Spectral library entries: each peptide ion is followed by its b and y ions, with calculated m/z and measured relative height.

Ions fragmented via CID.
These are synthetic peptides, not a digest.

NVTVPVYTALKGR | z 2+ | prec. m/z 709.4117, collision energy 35
214.1186 / 4 [b2]
315.1663 / 3 [b3]
414.2347 / 2 [b4]
502.7980 / 17 [y9(2+)]
544.3566 / 1 [y5]
552.3322 / 5 [y10(2+)]
602.8561 / 19 [y11(2+)]
645.4042 / 2 [y6]
652.3903 / 1 [y12(2+)]
808.4676 / 3 [y7]
907.5359 / 1 [y8]
1004.5887 / 100 [y9]
1103.6571 / 6 [y10]
1204.7048 / 11 [y11]

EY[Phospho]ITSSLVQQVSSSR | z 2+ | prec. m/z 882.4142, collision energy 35
262.1510 / 2 [y2]
349.1830 / 12 [y3]
373.0795 / 4 [b2]
436.2150 / 64 [y4]
486.1636 / 11 [b3]
535.2834 / 28 [y5]
587.2112 / 8 [b4]
589.3122 / 1 [y11(2+)]
639.8361 / 4 [y12(2+)]
663.3420 / 40 [y6]
674.2433 / 5 [b5]
696.3781 / 2 [y13(2+)]
761.2753 / 6 [b6]
791.4006 / 100 [y7]
874.3594 / 11 [b7]
890.4690 / 42 [y8]
973.4278 / 26 [b8]
1003.5531 / 21 [y9]
1090.5851 / 29 [y10]
1101.4863 / 12 [b9]
1177.6172 / 25 [y11]
1229.5449 / 12 [b10]
1278.6648 / 21 [y12]
1328.6134 / 37 [b11]
1391.7489 / 8 [y13]
1415.6454 / 10 [b12]
1502.6775 / 2 [b13]
1589.7095 / 2 [b14]

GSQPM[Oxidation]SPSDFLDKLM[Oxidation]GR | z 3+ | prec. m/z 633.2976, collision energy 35
498.2708 / 1 [y8(2+)]
647.8267 / 3 [y11(2+)]
691.3427 / 3 [y12(2+)]
764.8604 / 1 [y13(2+)]
813.3867 / 100 [y14(2+)]
848.4658 / 4 [y7]

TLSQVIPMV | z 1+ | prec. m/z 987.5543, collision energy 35
346.1795 / 5 [y3]
430.2296 / 3 [b4]
459.2636 / 9 [y4]
529.2980 / 17 [b5]
642.3821 / 100 [b6]
739.4349 / 3 [b7]
773.4226 / 2 [y7]
870.4753 / 17 [b8]

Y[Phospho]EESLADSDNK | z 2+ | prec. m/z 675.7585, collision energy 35
261.1557 / 8 [y2]
325.1430 / 1 [y6(2+)]
373.0795 / 24 [b2]
376.1827 / 6 [y3]
463.2147 / 21 [y4]
489.7224 / 2 [y9(2+)]
502.1221 / 9 [b3]
554.2437 / 2 [y10(2+)]
578.2416 / 50 [y5]
589.1542 / 16 [b4]
649.2787 / 100 [y6]
702.2382 / 29 [b5]
762.3629 / 18 [y7]
773.2753 / 27 [b6]
849.3948 / 30 [y8]
888.3022 / 14 [b7]
975.3343 / 3 [b8]
978.4374 / 28 [y9]
1090.3612 / 11 [b9]
1107.4800 / 2 [y10]
1204.4042 / 5 [b10]

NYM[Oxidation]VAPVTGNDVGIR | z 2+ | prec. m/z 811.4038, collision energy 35
278.1135 / 2 [b2]
345.2245 / 3 [y3]
425.1489 / 11 [b3]
444.2929 / 3 [y4]
514.2802 / 4 [y10(2+)]
524.2173 / 11 [b4]
549.7988 / 5 [y11(2+)]
595.2545 / 30 [b5]
672.8506 / 8 [y13(2+)]
673.3628 / 5 [y6]
692.3073 / 2 [b6]
730.3842 / 9 [y7]
754.3823 / 7 [y14(2+)]
791.3756 / 7 [b7]
831.4319 / 13 [y8]
892.4233 / 4 [b8]
930.5003 / 2 [y9]
1027.5531 / 100 [y10]
1098.5902 / 31 [y11]
1178.5146 / 2 [b11]
1197.6586 / 12 [y12]
1277.5830 / 4 [b12]
1344.6940 / 2 [y13]
1447.6886 / 4 [b14]

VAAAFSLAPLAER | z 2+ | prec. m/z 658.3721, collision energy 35
242.1499 / 5 [b3]
304.1616 / 3 [y2]
313.1870 / 7 [b4]
375.1987 / 4 [y3]
460.2554 / 17 [b5]
488.2827 / 3 [y4]
502.2822 / 2 [y9(2+)]
547.2875 / 7 [b6]
573.3193 / 5 [y11(2+)]
585.3355 / 100 [y5]
731.4086 / 40 [b8]
769.4567 / 31 [y7]
856.4887 / 55 [y8]
941.5455 / 2 [b10]
1003.5571 / 32 [y9]
1012.5826 / 2 [b11]
1074.5942 / 7 [y10]
1141.6252 / 2 [b12]
1145.6313 / 4 [y11]

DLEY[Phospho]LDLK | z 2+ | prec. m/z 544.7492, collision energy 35
229.1183 / 30 [b2]
260.1969 / 10 [y2]
358.1609 / 11 [b3]
366.1724 / 1 [y5(2+)]
375.2238 / 8 [y3]
430.6937 / 13 [y6(2+)]
487.2357 / 14 [y7(2+)]
488.3079 / 23 [y4]
601.1906 / 9 [b4]
714.2746 / 4 [b5]
731.3375 / 49 [y5]
829.3015 / 14 [b6]
860.3801 / 100 [y6]
942.3856 / 9 [b7]

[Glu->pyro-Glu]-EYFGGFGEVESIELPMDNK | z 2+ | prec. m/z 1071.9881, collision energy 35
376.1827 / 4 [y3]
422.1711 / 2 [b3]
479.1925 / 2 [b4]
507.2231 / 2 [y4]
536.2140 / 7 [b5]
588.2842 / 2 [y10(2+)]
604.2759 / 100 [y5]
683.2824 / 11 [b6]
702.3398 / 3 [y12(2+)]
717.3600 / 43 [y6]
730.8505 / 1 [y13(2+)]
740.3038 / 7 [b7]
804.3847 / 2 [y14(2+)]
832.8954 / 4 [y15(2+)]
846.4026 / 47 [y7]
861.4062 / 9 [y16(2+)]
869.3464 / 32 [b8]
934.9404 / 9 [y17(2+)]
959.4866 / 14 [y8]
968.4149 / 20 [b9]
1016.4720 / 3 [y18(2+)]
1046.5187 / 24 [y9]
1097.4574 / 21 [b10]
1175.5613 / 16 [y10]
1184.4895 / 6 [b11]
1274.6296 / 15 [y11]
1297.5735 / 11 [b12]
1403.6722 / 2 [y12]
1426.6161 / 23 [b13]
1460.6937 / 5 [y13]
1539.7002 / 40 [b14]

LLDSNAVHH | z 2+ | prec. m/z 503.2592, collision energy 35
156.0768 / 4 [y1]
227.1754 / 24 [b2]
293.1357 / 6 [y2]
332.6617 / 2 [y6(2+)]
342.2024 / 12 [b3]
390.1752 / 36 [y7(2+)]
392.2041 / 10 [y3]
425.7245 / 2 [b8(2+)]
429.2344 / 10 [b4]
446.7172 / 24 [y8(2+)]
463.2412 / 11 [y4]
543.2773 / 2 [b5]
577.2841 / 9 [y5]
614.3144 / 4 [b6]
664.3162 / 22 [y6]
713.3828 / 3 [b7]
779.3431 / 100 [y7]
850.4418 / 8 [b8]
892.4272 / 3 [y8]